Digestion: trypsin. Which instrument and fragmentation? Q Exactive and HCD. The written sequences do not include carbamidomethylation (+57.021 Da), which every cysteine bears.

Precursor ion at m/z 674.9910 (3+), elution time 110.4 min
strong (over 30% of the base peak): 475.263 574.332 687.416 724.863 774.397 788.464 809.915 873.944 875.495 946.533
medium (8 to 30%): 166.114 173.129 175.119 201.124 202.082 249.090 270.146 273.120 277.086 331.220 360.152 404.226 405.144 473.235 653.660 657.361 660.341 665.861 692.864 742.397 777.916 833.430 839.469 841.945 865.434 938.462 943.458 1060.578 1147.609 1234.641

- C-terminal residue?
  R = arginine.

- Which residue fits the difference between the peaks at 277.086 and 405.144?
  Delta = 128.058; match: glutamine (Q) (residue mass 128.059).

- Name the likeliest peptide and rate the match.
  M[Oxidation]EQAVELM[Oxidation]QETLAADRR (0.99)

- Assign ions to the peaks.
  166.11 [y2 2+]; 175.12 [y1]; 249.09 [a2]; 277.09 [b2]; 331.22 [y2]; 405.14 [b3]; 653.66 [prec-CH4SO 3+]; 660.34 [y11 2+]; 692.86 [y12-CH4SO 2+]; 724.86 [y12 2+]; 742.40 [y13-CH4SO 2+]; 774.40 [y13 2+]; 777.92 [y14-CH4SO 2+]; 809.92 [y14 2+]; 841.95 [y15-CH4SO 2+]; 865.43 [y15-NH3 2+]; 873.94 [y15 2+]; 938.46 [y16 2+]
Likely interfering peptide: ISSNASTIVASAAR [z=2] - 201.12 [b2]; 404.23 [y4]; 473.24 [b5]; 475.26 [y5]; 574.33 [y6]; 687.42 [y7]; 788.46 [y8]; 875.50 [y9]; 946.53 [y10]; 1060.58 [y11]; 1147.61 [y12]; 1234.64 [y13]